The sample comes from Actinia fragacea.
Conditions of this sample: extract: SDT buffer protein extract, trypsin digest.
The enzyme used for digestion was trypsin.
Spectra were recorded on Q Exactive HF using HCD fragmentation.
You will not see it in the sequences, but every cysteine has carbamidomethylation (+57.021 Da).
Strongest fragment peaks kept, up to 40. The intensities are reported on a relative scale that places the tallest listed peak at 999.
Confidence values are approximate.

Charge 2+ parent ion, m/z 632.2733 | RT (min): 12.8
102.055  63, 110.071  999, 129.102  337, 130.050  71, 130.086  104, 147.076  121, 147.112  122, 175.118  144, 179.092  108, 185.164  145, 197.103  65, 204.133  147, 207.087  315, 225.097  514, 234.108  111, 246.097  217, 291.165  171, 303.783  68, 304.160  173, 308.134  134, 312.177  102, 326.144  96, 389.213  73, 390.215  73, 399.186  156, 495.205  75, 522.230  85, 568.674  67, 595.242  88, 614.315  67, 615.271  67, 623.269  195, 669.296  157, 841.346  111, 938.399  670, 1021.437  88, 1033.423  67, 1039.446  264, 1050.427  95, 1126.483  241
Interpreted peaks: 110.071 H immonium; 129.102 y1-H2O; 130.086 y1-NH3; 147.112 y1; 197.103 a2; 204.133 y2; 207.087 b2-H2O; 225.097 b2; 291.165 y3; 308.134 b3-H2O; 326.144 b3; 522.230 y5; 595.242 b6; 623.269 p-H2O^2+; 669.296 y6; 841.346 y8; 938.399 y9; 1021.437 y10-H2O; 1039.446 y10; 1126.483 y11
Putative IDs: {"HSTPGDFCASGK": "very high"}
PTMs: only the fixed ones | Elemental formula: C52H78N16O19S | Theoretical neutral mass: 1262.5350 Da | Precursor error: -2.3 ppm | Share of listed intensity explained: 70% | Backbone bonds with an ion: 9 of 11 | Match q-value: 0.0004 | From protein: Rho GTPase-activating protein 8-like (LOC116301938, A0A6P8IJK7)